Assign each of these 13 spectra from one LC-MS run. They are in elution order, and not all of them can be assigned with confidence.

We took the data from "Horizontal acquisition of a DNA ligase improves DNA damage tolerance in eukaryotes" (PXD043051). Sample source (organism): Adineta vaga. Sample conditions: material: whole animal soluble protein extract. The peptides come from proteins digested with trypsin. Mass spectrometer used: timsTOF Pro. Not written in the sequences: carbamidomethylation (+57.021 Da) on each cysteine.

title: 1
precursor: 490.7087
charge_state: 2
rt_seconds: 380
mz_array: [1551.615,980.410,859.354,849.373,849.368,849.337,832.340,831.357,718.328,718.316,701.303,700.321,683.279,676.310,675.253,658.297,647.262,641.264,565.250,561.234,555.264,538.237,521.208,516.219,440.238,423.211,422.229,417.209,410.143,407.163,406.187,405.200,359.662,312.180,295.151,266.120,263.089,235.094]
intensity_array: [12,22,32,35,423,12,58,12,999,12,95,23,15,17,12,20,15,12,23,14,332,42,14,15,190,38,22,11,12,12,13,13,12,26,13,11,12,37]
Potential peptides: {"MMYDQHR": "99%"}
Mods: none
Error: +2.5 ppm
Order not fixed by the main ion series: H6-R7
Ion assignments:
mz,ion
718.328,y5
849.368,y6
555.264,y4
440.238,y3
701.303,y5-NH3
832.340,y6-NH3
538.237,y4-NH3
423.211,y3-NH3
235.094,a2
312.180,y2
700.321,y5-H2O
422.229,y3-H2O
980.410,precursor
295.151,y2-NH3
831.357,y6-H2O
263.089,b2

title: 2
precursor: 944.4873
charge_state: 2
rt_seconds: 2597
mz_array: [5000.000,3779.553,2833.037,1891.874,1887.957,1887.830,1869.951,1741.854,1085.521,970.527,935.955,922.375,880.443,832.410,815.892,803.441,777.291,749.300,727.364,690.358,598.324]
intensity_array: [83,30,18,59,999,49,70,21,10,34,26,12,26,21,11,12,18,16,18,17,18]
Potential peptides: {"KPKEDEPNFINMANLK": "90%"}
Mods: none
Error: +2.1 ppm
Order not fixed by the main ion series: P2-D5, P7-F9, N11-L15
Ion assignments:
mz,ion
1887.957,precursor
935.955,precursor-NH3^2+
880.443,y15^2+
1741.854,b15
598.324,b5
727.364,b6
690.358,y6
803.441,y7
1085.521,b9

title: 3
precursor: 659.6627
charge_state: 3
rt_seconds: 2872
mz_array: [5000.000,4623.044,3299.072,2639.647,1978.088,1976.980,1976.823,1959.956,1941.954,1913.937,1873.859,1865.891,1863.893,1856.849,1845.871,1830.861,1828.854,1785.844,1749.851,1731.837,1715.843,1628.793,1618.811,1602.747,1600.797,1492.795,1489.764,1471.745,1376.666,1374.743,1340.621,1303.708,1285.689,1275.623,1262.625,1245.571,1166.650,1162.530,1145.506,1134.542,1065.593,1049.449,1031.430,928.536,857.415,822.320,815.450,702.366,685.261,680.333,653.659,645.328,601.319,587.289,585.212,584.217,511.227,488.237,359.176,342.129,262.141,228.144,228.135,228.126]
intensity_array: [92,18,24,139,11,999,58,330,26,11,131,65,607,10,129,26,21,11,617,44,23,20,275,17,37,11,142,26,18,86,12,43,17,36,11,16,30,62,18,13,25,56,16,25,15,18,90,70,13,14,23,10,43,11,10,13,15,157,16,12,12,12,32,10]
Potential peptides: {"INMEDAHTHLLTLPEDK": "99%"}
Mods: none
Error: -0.5 ppm
Source protein: protein-serine/threonine phosphatase (BJG266_LOCUS3635, A0A815TGU8)
Location: 34-50
Order not fixed by the main ion series: E4-D5, P14-E15
Ion assignments:
mz,ion
1976.980,precursor
1749.851,y15
1863.893,y16
1618.811,y14
488.237,y4
1489.764,b13
1845.871,y16-H2O
815.450,y7
1374.743,y12
702.366,y6
1162.530,b10
1049.449,b9
1731.837,y15-H2O
601.319,y5
1303.708,y11
1600.797,y14-H2O
1275.623,b11
228.135,b2
1166.650,y10
1471.745,b13-H2O
1830.861,b16
1065.593,y9
928.536,y8
653.659,precursor-H2O^3+
1715.843,b15
1376.666,b12
1145.506,b10-NH3
1285.689,y11-H2O
1031.430,b9-H2O
359.176,b3
1134.542,a10
262.141,y2
342.129,int(PED)

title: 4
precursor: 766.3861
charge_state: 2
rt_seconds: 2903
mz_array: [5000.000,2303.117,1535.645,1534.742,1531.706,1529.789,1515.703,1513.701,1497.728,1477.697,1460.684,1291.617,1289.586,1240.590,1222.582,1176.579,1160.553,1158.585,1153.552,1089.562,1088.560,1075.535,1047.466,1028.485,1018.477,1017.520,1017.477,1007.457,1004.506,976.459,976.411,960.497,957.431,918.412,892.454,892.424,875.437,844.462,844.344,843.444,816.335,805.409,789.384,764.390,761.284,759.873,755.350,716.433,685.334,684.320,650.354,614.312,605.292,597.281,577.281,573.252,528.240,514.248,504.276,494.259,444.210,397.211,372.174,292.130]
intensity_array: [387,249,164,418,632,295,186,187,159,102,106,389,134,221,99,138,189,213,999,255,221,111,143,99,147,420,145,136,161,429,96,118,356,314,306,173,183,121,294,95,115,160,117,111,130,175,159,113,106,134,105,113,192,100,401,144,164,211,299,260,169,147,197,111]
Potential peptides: {"DGSLAAGDEIVSVNGK": "90%"}
Mods: none
Error: +3.3 ppm
Order not fixed by the main ion series: D1-A5, D8-E9, I10-V11, S12-K16
Ion assignments:
mz,ion
1017.520,y10
504.276,y5
1089.562,y11 M+1
1088.560,y11
444.210,b5
960.497,y9
816.335,b9
716.433,y7
1028.485,b11

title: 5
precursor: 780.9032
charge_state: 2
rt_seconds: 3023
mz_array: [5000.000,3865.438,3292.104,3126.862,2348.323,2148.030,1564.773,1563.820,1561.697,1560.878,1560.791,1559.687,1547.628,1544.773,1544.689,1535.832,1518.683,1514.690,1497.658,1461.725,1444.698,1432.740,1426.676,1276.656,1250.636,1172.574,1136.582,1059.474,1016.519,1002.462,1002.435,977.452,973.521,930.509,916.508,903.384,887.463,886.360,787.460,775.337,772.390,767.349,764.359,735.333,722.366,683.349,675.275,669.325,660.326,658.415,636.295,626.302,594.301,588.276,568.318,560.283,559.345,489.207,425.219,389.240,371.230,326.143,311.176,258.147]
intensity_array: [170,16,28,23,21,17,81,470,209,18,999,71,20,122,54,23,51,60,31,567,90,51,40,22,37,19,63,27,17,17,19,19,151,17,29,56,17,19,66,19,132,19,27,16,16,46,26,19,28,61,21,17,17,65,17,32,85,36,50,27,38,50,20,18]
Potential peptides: {"VPNNYGEEVGIELK": "99%"}
Mods: none
Error: +5.6 ppm
Order not fixed by the main ion series: P2-N3, E12-K14
Ion assignments:
mz,ion
1560.791,precursor
1461.725,y13
973.521,y9
772.390,precursor-NH3^2+
1444.698,y13-NH3
559.345,y5
787.460,y7
588.276,b5
1136.582,y10
658.415,y6
903.384,b8
425.219,b4
371.230,y3-H2O
1250.636,y11
489.207,int(PNNY)
560.283,y10-NH3^2+
916.508,y8
389.240,y3
1059.474,b10
675.275,int(PNNYGE)
311.176,b3
1172.574,b11
886.360,b8-NH3
1002.462,b9
722.366,y13-H2O^2+

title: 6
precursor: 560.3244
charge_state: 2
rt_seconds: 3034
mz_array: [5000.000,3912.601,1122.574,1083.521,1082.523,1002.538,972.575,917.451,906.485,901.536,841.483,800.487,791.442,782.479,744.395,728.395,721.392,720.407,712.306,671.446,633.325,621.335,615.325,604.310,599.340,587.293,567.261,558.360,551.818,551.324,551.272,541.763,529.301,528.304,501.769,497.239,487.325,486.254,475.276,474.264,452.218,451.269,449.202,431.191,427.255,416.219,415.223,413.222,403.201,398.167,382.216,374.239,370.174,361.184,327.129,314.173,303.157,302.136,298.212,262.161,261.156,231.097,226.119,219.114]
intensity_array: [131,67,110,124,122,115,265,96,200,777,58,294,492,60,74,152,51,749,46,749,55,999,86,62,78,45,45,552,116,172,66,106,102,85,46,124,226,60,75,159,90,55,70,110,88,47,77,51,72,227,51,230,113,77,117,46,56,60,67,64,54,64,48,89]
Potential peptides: {"FATEIAIINK": "99%"}
Mods: none
Error: +0.6 ppm
Order not fixed by the main ion series: N9-K10
Ion assignments:
mz,ion
901.536,y8
671.446,y6
558.360,y5
800.487,y7
972.575,y9
374.239,y3
487.325,y4
551.324,precursor-H2O^2+
728.395,b7-H2O
551.818,precursor-NH3^2+
431.191,b4-H2O
219.114,b2
427.255,int(EIAI)
449.202,b4
298.212,int(IAI)
231.097,int(TE)
302.136,int(ATE)
782.479,y7-H2O
841.483,b8-H2O
633.325,b6
451.269,y8^2+
261.156,y2
314.173,int(EIA)

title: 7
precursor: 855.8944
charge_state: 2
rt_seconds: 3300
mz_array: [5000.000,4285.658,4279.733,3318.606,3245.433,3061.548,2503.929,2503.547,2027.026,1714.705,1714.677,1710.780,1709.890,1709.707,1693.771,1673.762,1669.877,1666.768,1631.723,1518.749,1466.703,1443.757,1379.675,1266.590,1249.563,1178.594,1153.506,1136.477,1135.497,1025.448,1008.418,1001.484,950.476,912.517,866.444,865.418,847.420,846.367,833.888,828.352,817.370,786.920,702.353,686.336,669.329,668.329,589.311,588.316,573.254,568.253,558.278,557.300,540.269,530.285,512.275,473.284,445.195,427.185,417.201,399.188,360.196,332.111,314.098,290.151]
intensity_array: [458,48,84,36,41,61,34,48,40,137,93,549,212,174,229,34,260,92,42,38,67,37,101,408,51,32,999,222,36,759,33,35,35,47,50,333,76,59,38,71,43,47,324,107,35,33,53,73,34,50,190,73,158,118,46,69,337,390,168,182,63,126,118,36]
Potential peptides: {"EDSLIQCYNDLNAR": "99%"}
Mods: only the fixed ones
Error: +3.7 ppm
Source protein: Mitochondria-eating protein (EDS130_LOCUS33755, A0A813PGP0)
Location: 277-290
Order not fixed by the main ion series: E1-D2, N12-R14
Ion assignments:
mz,ion
1153.506,y9
1025.448,y8
1710.780,precursor
1266.590,y10
427.185,b4-H2O
445.195,b4
865.418,y7
702.353,y6
1136.477,y9-NH3
558.278,b5
417.201,a4
540.269,b5-H2O
332.111,b3
314.098,b3-H2O
530.285,a5
686.336,b6
1379.675,y11
588.316,y5
828.352,b7-H2O
473.284,y4
1466.703,y12
360.196,y3
846.367,b7
1249.563,y10-NH3
568.253,y9-H2O^2+
1135.497,y9-H2O
1008.418,y8-NH3
668.329,b6-H2O

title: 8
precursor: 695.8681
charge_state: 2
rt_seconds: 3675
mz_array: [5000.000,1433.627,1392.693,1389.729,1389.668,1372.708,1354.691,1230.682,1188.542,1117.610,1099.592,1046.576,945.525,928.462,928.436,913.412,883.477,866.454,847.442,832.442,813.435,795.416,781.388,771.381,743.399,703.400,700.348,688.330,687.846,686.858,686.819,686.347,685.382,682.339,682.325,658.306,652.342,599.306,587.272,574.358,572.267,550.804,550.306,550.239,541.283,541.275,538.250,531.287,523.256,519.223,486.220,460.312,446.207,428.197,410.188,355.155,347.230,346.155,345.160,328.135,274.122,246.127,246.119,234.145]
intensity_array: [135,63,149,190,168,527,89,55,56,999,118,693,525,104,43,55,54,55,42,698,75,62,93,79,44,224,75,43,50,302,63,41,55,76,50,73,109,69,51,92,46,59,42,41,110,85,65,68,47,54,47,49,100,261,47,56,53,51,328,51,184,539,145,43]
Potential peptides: {"CLATIEENLLSK": "99%"}
Mods: only the fixed ones
Error: +3.1 ppm
Order not fixed by the main ion series: S11-K12
Ion assignments:
mz,ion
1117.610,y10
832.442,y7
1046.576,y9
246.127,a2
945.525,y8
345.160,b3
686.858,precursor-H2O^2+
428.197,b4-H2O
703.400,y6
274.122,b2
1099.592,y10-H2O
541.283,b5-H2O
446.207,b4
574.358,y5
685.382,y6-H2O
913.412,b8-H2O
1230.682,y11
347.230,y3
460.312,y4
486.220,int(IEEN)
234.145,y2
688.330,b6
550.306,y10-H2O^2+

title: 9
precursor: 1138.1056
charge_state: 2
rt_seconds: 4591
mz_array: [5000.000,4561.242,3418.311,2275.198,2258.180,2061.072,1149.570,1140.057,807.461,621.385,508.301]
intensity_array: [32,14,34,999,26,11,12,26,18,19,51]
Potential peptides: {"TLYNIQQELDLHWIPVHR": "60%"}
Ion assignments:
mz,ion
2275.198,precursor
508.301,y4
621.385,y5
807.461,y6
2061.072,y16

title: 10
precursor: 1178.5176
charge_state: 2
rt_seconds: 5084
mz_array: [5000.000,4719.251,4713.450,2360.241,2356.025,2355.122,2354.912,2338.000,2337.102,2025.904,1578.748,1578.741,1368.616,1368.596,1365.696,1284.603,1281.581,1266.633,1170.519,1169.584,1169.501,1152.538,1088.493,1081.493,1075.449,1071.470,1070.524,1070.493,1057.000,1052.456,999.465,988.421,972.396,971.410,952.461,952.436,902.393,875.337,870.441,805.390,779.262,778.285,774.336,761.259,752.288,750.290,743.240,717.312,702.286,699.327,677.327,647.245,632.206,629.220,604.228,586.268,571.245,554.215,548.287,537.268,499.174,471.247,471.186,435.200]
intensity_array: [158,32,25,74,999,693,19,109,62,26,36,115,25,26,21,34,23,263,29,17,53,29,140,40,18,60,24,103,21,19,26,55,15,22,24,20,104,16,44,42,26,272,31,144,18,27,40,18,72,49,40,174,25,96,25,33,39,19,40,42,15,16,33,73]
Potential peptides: {"GADASASM[Oxidation]APISEAEFQEIMER": "90%"}
Mods: oxidation on M8
Error: -6.5 ppm
Source protein: Cleavage and polyadenylation specificity factor subunit 6 (XAT740_LOCUS17029, A0A814M9H6)
Location: 366-387
Order not fixed by the main ion series: G1-D3, A4-A9, P10-I11, M20-R22
Ion assignments:
mz,ion
435.200,y3
988.421,b11
1169.501,precursor-H2O^2+
805.390,y6
548.287,y4
677.327,y5
1081.493,y8
1578.748,y13
1152.538,y9
1368.616,y11
952.461,y7
1281.581,y10
1057.000,y19^2+

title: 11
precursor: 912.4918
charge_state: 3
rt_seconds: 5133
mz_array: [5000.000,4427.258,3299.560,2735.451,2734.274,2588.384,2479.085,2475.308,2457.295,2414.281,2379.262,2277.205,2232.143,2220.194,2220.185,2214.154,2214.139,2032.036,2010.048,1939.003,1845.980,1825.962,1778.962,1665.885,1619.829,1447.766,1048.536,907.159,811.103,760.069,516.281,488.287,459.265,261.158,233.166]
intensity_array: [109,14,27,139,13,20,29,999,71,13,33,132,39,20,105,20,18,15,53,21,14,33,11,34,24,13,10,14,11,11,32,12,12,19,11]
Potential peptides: {"FLPTGPIACLPLSNTHSSLVWTVPK": "90%"}
Mods: only the fixed ones
Error: +0.7 ppm
Order not fixed by the main ion series: P3-T4, P6-I7, P11-K25
Ion assignments:
mz,ion
2475.308,y23
2735.451,precursor
2277.205,y21
2220.185,y20
2457.295,y23-H2O
2010.048,y18
1665.885,y15
516.281,b5
1939.003,y17
2588.384,y24
261.158,b2
459.265,b4
488.287,a5
233.166,a2
1778.962,y16

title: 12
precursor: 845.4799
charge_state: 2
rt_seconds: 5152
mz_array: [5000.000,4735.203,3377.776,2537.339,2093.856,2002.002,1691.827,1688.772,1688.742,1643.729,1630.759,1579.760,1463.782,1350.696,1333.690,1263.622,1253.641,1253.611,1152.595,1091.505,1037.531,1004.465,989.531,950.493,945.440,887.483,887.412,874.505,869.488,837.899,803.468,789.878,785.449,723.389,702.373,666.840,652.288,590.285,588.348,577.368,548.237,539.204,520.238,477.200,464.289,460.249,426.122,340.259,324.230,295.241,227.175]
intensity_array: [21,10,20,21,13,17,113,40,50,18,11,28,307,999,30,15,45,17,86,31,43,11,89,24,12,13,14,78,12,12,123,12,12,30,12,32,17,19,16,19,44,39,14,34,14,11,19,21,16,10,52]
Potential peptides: {"ILLPTYDAPELGFIK": "99%"}
Mods: none
Error: +3.7 ppm
Order not fixed by the main ion series: P9-E10, G12-K15
Ion assignments:
mz,ion
1350.696,y12
1463.782,y13
803.468,y7
989.531,y9
1152.595,y10
874.505,y8
227.175,b2
1253.641,y11
548.237,int(PTYDA)
477.200,int(PTYD)
666.840,y12-H2O^2+
723.389,y13-H2O^2+
340.259,b3
577.368,y5
324.230,int(LLP)
464.289,y4
887.483,b8
869.488,b8-H2O
785.449,y7-H2O

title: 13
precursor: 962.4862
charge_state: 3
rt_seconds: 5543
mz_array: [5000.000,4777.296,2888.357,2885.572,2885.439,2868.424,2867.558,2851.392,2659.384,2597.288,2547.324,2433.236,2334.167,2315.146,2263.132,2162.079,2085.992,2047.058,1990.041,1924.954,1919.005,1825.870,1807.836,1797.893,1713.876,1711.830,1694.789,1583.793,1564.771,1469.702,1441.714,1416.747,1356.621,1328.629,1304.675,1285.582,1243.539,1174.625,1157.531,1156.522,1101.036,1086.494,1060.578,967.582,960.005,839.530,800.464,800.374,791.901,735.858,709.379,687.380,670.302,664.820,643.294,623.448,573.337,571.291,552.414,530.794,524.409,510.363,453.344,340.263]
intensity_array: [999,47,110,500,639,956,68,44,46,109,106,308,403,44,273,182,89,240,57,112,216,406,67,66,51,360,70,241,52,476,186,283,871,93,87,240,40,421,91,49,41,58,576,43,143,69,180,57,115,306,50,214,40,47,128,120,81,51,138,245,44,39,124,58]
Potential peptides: {"LGNSDDYAHLAQAILENPYLNGEVIR": "90%"}
Mods: none
Error: +0.4 ppm
Order not fixed by the main ion series: L1-L10, P18-Y19, G22-R26
Ion assignments:
mz,ion
1356.621,b13
2885.439,precursor
1060.578,y9
1469.702,b14
1174.625,y10
1825.870,b17
1711.830,b16
1416.747,y12
530.794,y9^2+
1285.582,b12
687.380,y6
1441.714,a14
800.464,y7
643.294,b12^2+
791.901,b15^2+
1328.629,a13
1157.531,b11
2085.992,b19
573.337,y5
1086.494,b10
1564.771,b15-H2O
670.302,b13-NH3^2+